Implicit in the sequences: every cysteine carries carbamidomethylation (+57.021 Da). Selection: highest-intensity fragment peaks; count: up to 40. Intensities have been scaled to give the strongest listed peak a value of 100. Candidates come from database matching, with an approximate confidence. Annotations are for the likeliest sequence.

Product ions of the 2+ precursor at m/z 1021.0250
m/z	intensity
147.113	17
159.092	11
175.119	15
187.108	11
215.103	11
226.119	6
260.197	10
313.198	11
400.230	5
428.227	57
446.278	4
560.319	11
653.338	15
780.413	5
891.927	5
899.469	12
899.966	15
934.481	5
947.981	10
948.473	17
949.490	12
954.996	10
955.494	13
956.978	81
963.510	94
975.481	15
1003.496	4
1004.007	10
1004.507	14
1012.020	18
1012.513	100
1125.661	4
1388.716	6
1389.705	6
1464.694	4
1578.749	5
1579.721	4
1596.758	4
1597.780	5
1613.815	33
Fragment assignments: 1012.513 p-17(2+), 963.510 b9, 428.227 b4, 1613.815 y13, 1012.020 p-18(2+), 147.113 y1, 653.338 b6, 955.494 y16-17(2+) iso1, 949.490 y7, 159.092 imm(W), 187.108 a2, 560.319 y4, 313.198 int VGR, 215.103 b2, 947.981 b16(2+), 954.996 y16-17(2+), 260.197 y2, 1388.716 y11, 226.119 int PQ, 1578.749 b14-17, 400.230 a4, 446.278 y3, 1464.694 b13-17
What it could be:
* DVGRPQPGRENFQNWLK - secure, 99%
Theoretical neutral mass: 2040.0290 Da | Matched intensity: 68% | Cleavages seen: 9 of 16 | Organism: Homo sapiens | Neutral mass: 2040.035 Da

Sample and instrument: The sample analysed here came from Homo sapiens. Recorded for this sample: material: cell line; strain: COV318. Proteins were digested with trypsin. Fragmented by HCD.